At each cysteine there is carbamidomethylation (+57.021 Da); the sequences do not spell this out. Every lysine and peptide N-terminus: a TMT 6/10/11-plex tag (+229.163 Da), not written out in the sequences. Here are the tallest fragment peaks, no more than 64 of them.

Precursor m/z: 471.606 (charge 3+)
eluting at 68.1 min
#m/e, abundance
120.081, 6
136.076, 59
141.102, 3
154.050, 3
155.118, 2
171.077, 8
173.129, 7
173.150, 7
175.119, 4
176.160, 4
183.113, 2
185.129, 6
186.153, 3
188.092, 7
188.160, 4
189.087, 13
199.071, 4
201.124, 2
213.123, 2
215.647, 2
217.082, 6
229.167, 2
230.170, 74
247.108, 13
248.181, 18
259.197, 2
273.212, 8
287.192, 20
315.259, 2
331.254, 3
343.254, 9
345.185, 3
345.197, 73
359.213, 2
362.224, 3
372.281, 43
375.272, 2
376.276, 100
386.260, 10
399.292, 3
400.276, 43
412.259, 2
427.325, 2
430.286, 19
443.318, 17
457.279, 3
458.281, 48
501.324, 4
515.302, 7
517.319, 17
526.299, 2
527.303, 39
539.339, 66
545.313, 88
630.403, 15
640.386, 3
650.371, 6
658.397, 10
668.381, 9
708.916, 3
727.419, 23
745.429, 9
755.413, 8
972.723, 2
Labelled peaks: 376.276: y1 +K; 539.339: y2 +Y; 668.381: y3 +E; 755.413: y4 +S; 345.197: b1 +D; 458.281: b2 +I; 545.313: b3 +S; 658.397: b4 +L; 745.429: b5 +S; 650.371: y3-H2O; 526.299: y7-NH3 2+; 527.303: b3-H2O; 640.386: b4-H2O; 727.419: b5-H2O; 430.286: a2; 517.319: a3; 630.403: a4; 173.129: internal IS-CO; 183.113: internal IS-H2O; 189.087: internal SE-CO; 199.071: internal SE-H2O; 201.124: internal IS; 217.082: internal SE; 136.076: imm Y; 230.170: intact tag
Best match: DISLSEYK [high]
Calculated mass: 1411.7964 Da; Bonds covered: 7 of 7; Organism: Mus musculus

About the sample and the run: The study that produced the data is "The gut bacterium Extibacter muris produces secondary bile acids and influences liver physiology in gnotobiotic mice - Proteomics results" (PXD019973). Sample from Mus musculus. Recorded for this sample: material: liver. Digestion was done with trypsin. The peptides were measured on Q Exactive HF.